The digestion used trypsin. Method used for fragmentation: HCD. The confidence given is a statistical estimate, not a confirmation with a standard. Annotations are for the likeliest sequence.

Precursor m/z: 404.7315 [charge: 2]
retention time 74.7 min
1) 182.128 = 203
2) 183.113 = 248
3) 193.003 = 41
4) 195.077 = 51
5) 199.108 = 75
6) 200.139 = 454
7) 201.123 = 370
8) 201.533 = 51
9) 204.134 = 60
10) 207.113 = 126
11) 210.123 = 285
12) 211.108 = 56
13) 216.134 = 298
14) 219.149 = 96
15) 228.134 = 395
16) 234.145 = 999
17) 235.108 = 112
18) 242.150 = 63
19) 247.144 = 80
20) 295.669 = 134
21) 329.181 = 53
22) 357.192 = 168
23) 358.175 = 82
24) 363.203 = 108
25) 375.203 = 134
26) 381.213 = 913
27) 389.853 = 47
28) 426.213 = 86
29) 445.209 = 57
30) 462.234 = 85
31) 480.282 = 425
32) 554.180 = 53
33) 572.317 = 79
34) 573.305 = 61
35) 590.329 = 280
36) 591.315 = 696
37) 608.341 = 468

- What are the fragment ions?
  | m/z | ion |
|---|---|
| 234.145 | y2 +SK |
| 381.213 | y3 +F |
| 480.282 | y4 +V |
| 608.341 | y5 +Q |
| 201.123 | b2 +SL |
| 329.181 | b3 +Q |
| 216.134 | y2-H2O |
| 363.203 | y3-H2O |
| 590.329 | y5-H2O |
| 591.315 | y5-NH3 |
| 295.669 | y5-H2O++ |
| 183.113 | b2-H2O |
| 200.139 | int QV-CO |
| 207.113 | int FS-CO |
| 219.149 | int VF-CO |
| 228.134 | int QV |
| 235.108 | int FS |
| 242.150 | int LQ |
| 247.144 | int VF |
| 375.203 | int QVF |
| 462.234 | int QVFS |

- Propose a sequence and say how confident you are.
  SLQVFSK - 0.99